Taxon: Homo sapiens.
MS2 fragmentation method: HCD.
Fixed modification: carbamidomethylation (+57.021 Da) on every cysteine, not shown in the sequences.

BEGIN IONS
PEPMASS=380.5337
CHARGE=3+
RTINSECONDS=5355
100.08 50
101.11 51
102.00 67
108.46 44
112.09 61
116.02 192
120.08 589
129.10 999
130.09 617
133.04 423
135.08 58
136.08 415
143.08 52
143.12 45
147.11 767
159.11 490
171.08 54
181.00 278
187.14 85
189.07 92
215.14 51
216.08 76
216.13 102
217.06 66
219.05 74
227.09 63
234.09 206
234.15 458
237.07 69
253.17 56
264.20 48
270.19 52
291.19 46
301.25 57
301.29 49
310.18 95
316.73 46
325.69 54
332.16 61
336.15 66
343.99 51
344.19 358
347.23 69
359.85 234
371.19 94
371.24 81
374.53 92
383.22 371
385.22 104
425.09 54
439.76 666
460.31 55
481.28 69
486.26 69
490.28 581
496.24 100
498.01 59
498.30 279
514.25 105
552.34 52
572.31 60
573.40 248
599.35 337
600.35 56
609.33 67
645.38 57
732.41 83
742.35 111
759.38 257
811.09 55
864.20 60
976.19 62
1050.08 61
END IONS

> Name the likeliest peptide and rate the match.
CTLRIDFSK
Probability: 99%

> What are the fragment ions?
101.11 is imm(K), 112.09 is imm(R-NH3), 120.08 is imm(F), 129.10 is y1-H2O, 130.09 is y1-NH3, 133.04 is a1, 147.11 is y1, 187.14 is int. TL-CO, 215.14 is int. TL, 216.13 is y2-H2O, 234.09 is a2, 234.15 is y2, 270.19 is int. LR, 371.19 is b6-H2O 2+, 374.53 is precursor-H2O 3+, 383.22 is y6 2+, 385.22 is int. RID, 439.76 is y7 2+, 481.28 is y8-H2O 2+, 490.28 is y8 2+, 496.24 is y4, 498.30 is int. LRID, 514.25 is b4-NH3, 609.33 is y5, 742.35 is b6-NH3, 759.38 is b6

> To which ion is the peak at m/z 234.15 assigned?
m/z 234.15 is identified as y2, representing the last 2 residues (SK), charge 1+.

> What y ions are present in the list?
y1, y2, y4, y5, y6, y7 and y8.

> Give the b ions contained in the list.
b6.

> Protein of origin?
Polypyrimidine tract-binding protein 2 (PTBP2, Q9UKA9), residues 248 to 256 (not unique: other genes encoding it, 2).